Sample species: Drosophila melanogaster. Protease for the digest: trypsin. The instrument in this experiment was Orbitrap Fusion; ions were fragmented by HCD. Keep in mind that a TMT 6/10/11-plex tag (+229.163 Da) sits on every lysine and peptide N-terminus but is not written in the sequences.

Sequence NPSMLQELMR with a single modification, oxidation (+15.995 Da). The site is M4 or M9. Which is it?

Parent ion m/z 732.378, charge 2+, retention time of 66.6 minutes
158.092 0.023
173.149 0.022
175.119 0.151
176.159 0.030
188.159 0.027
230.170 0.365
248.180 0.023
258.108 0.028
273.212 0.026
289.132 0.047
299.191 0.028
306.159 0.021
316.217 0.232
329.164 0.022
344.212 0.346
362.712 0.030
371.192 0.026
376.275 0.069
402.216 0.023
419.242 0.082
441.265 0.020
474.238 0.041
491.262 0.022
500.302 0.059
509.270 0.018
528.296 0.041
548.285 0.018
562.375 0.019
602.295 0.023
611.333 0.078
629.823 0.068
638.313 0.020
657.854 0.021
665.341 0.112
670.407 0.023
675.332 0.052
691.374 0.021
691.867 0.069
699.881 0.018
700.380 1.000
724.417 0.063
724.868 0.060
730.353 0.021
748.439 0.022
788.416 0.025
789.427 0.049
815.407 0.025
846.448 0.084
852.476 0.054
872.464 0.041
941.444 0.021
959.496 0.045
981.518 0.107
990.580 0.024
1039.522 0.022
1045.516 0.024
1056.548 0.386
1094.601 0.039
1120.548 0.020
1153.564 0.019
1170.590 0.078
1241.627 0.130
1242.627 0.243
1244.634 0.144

y3 at 419.242, b4 at 675.332 and y6 at 789.427 can be explained by M4 but not by M9. Assigned site M4: NPSM[Oxidation]LQELMR.

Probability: 0.99
Peak labels: 158.09 -> y1-NH3, 175.12 -> y1, 230.17 -> intact tag, 289.13 -> y2-NH3, 306.16 -> y2, 316.22 -> a1, 344.21 -> b1, 371.19 -> internal-LQE, 402.22 -> y3-NH3, 419.24 -> y3, 441.27 -> b2, 500.30 -> a3, 528.30 -> b3, 548.29 -> y4, 611.33 -> b4-CH4SO, 675.33 -> b4, 700.38 -> precursor-CH4SO^2, 724.42 -> b5-CH4SO, 788.42 -> b5, 789.43 -> y6, 852.48 -> b6-CH4SO, 872.46 -> y7-CH4SO, 959.50 -> y8-CH4SO, 981.52 -> b7-CH4SO, 1045.52 -> b7, 1056.55 -> y9-CH4SO, 1094.60 -> b8-CH4SO, 1120.55 -> y9